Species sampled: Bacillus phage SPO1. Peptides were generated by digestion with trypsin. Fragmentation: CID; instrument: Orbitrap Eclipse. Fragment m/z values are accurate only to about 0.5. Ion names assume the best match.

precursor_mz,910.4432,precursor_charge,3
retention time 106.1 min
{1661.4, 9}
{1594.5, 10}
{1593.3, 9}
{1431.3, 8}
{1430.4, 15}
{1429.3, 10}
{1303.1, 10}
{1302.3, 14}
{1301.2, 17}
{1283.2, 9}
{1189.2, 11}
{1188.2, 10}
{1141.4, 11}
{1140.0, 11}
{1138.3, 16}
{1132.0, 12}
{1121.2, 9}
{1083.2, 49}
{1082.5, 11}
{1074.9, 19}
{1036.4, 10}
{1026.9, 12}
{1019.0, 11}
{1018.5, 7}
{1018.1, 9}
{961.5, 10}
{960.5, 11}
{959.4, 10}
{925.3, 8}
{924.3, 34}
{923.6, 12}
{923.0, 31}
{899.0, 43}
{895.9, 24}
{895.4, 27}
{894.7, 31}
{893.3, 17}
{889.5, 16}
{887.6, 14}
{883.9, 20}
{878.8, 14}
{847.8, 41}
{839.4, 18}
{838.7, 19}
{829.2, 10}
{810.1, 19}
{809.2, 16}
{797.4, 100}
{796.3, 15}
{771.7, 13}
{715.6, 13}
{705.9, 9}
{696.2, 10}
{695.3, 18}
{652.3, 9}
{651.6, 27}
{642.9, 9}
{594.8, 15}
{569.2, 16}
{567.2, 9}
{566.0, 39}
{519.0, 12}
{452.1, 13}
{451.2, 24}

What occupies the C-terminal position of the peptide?
It is lysine (K).

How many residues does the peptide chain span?
18 residues in total.

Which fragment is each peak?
{"451.2": "y1+", "566.0": "y2+", "695.3": "y3+", "809.2": "y4+", "923.0": "y5+", "1036.4": "y6+", "569.2": "y7++", "771.7": "y10++", "1188.2": "b8+", "1301.2": "b9+", "651.6": "b9++", "1429.3": "b10+", "715.6": "b10++", "847.8": "b12++", "1018.1": "b15++", "1082.5": "b16++", "1018.5": "y6-H2O+", "899.0": "y13-H2O++", "894.7": "b13-H2O++", "1140.0": "b17++ or y17++", "567.2": "y2+ M+1", "696.2": "y3+ M+1", "1302.3": "b9+ M+1"}

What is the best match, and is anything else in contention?
1) (tmtpro)-M(ox)YANDSGELQYTLNNEDK(tmtpro) (0.99)